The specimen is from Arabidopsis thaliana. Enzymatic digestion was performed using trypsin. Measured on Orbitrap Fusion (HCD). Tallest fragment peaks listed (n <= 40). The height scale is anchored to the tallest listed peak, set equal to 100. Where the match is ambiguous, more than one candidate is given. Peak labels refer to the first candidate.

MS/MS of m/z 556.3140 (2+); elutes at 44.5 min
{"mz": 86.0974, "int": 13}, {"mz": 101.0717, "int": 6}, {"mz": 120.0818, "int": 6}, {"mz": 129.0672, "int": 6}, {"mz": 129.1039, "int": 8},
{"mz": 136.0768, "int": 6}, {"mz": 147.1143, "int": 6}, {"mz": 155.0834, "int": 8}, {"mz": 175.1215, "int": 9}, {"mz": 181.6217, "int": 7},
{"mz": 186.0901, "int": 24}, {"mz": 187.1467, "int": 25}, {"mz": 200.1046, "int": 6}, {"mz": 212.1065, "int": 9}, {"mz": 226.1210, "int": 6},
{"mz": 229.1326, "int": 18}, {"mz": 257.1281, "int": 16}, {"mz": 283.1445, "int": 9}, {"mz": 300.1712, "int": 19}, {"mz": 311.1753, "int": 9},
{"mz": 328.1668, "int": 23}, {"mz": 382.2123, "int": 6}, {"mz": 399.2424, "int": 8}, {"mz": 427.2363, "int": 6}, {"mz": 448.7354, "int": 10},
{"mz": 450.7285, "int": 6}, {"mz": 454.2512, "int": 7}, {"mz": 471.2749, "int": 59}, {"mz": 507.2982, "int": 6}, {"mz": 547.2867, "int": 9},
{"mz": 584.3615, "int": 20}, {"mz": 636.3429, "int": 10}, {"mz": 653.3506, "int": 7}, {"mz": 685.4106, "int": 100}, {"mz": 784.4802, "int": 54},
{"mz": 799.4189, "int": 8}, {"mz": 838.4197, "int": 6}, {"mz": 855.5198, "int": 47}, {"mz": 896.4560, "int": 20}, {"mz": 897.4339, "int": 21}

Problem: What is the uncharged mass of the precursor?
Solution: It is 1110.613 Da, since (m/z − 1.00728) × 2 gives that value.

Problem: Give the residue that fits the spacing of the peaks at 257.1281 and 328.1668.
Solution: The step is 71.0387; alanine (A) has residue mass 71.0371 and matches it.

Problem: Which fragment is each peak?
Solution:
- 175.1215: y1 +R
- 471.2749: y5
- 584.3615: y6 +L
- 685.4106: y7 +T
- 784.4802: y8 +V
- 855.5198: y9 +A
- 129.0672: b2 +GA
- 186.0901: b3 +G
- 257.1281: b4 +A
- 328.1668: b5 +A
- 427.2363: b6 +V
- 454.2512: y5-NH3
- 101.0717: a2
- 229.1326: a4
- 300.1712: a5
- 399.2424: a6
- 200.1046: internal AGA
- 86.0974: L/I immonium

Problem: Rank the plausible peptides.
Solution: GAGAAVTLPAAGR
ID confidence: near certain

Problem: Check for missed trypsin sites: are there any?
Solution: Missed cleavages: none.

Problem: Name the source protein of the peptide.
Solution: Oxalate--CoA ligase (AAE3, Q9SMT7), residues 227 to 239; number of other genes with the same peptide: 2.

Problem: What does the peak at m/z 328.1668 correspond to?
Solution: m/z 328.1668 is labelled b5, which refers to the first 5 residues (GAGAA), charge 1+.

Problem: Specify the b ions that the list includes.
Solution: b2, b3, b4, b5 and b6.